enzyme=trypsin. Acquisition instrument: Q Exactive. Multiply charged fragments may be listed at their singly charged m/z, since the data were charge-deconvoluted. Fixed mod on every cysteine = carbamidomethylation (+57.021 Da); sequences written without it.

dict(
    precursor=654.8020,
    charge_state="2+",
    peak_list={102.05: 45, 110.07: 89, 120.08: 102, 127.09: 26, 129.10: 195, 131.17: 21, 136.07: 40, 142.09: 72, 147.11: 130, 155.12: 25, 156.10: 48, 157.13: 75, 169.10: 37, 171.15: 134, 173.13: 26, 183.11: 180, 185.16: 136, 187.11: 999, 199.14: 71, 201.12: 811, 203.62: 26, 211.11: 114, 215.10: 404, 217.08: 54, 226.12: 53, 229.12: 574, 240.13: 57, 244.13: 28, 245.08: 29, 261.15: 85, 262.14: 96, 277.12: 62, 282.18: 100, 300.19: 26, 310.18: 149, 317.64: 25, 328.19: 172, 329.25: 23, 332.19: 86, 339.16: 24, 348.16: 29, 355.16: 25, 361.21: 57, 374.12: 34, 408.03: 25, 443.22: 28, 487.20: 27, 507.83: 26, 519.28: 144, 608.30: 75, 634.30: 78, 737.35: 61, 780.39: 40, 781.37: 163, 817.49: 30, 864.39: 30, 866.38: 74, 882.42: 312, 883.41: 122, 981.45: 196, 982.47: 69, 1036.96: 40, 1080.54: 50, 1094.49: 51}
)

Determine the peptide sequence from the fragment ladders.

The precursor ion (m/z 654.8020, charge 2+) has a neutral mass of 1307.589 Da.

y series | from C-terminus | start H2O + H+ (19.018):
y1 147.11: +128.09 = K
y2 261.15: +114.04 = N
y3 332.19: +71.04 = A
y5 608.30: +276.11 = maybe E + F; order not shown
y6 737.35: +129.05 = E
y7 866.38: +129.03 = E
y9 1094.49: +228.11 = maybe D + L/I, or E + V, or M + P; order not shown
MH+ exceeds the last y ion by 214.11, corresponding to maybe D + V; order not shown

For the b series, read from the N-terminus and start from a proton (1.007):
b2 215.10: +214.09 = maybe D + V; order not shown
b3 328.19: +113.09 = L/I

Given the precursor mass, the b ion at 328.19 and the y ion at 866.38 break bonds that are 115.03 apart: D

That gives [gap 214.09]LDEE[gap 276.11]ANK; these steps do not settle the rest. I and L are not distinguished.

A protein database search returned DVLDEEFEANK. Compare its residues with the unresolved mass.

214.09: DV, 214.095 by calculation
276.11: FE, 276.111 by calculation
Peptide mass: 1307.588 Da (calculated).

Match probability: 0.99
What each peak is: y1 at 147.11; y2 at 261.15; y3 at 332.19; y5 at 608.30; y6 at 737.35; y7 at 866.38; y9 at 1094.49; b2 at 215.10; b3 at 328.19; y1-H2O at 129.10; y2-NH3 at 244.13; y4-H2O at 443.22; b3-H2O at 310.18; a2 at 187.11; a3 at 300.19; int. FEA at 348.16; int. DEE at 374.12; int. LDEE at 487.20; immonium E at 102.05; immonium F at 120.08